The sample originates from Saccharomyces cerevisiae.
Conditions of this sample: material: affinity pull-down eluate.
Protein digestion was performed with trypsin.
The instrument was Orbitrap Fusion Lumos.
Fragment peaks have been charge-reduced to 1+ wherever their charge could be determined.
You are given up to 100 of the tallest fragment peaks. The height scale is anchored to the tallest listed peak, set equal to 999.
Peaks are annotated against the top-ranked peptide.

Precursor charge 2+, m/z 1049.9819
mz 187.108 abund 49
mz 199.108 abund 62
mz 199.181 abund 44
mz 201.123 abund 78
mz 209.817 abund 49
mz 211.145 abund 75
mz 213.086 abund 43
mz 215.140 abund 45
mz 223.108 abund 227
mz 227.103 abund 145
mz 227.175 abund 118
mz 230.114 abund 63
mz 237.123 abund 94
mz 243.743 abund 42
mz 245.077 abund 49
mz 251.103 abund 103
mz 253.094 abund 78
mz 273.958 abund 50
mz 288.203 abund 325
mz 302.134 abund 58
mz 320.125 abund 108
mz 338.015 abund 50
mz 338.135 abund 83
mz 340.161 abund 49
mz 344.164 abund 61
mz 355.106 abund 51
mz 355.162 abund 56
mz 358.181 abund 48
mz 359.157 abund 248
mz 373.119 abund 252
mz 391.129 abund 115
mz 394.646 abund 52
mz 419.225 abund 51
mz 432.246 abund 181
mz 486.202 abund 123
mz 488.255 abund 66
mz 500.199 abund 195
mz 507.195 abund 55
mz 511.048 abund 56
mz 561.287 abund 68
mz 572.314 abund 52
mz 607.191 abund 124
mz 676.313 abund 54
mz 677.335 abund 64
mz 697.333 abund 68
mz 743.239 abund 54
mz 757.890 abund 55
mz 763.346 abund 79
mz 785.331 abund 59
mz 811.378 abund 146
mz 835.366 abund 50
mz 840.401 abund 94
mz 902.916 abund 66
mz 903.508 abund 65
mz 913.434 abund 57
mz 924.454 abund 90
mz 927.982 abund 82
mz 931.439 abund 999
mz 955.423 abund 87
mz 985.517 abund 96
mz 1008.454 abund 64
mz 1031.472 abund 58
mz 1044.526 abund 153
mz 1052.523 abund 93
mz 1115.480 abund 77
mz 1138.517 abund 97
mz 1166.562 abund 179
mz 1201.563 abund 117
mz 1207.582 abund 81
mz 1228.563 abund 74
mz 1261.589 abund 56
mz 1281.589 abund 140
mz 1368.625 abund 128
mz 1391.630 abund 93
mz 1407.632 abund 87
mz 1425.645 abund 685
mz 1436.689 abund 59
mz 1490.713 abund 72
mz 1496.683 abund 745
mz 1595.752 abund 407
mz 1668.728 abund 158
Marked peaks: [(288.203, "y2 +LR"), (697.333, "y5 +MYD"), (811.378, "y6 +N"), (924.454, "y7 +I"), (1052.523, "y9 +GA"), (1166.562, "y10 +N"), (1281.589, "y11 +D"), (1368.625, "y12 +S"), (1425.645, "y13 +G"), (1496.683, "y14 +A"), (1595.752, "y15 +V"), (391.129, "b4"), (1407.632, "y13-H2O"), (373.119, "b4-H2O"), (486.202, "b5-H2O")]
Likeliest peptide: DGMSIVAGSDNGAINMYDLR, 0.99
Calculated monoisotopic mass: 2097.9459 Da; Intensity explained: 36%; Bond coverage: 12 of 19; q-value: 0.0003; Protein: Guanine nucleotide-binding protein subunit beta (STE4, P18851); Protein's organism: Saccharomyces cerevisiae; Residues whose order the peaks leave open: D1-S4, G12-A13, M16-D18, L19-R20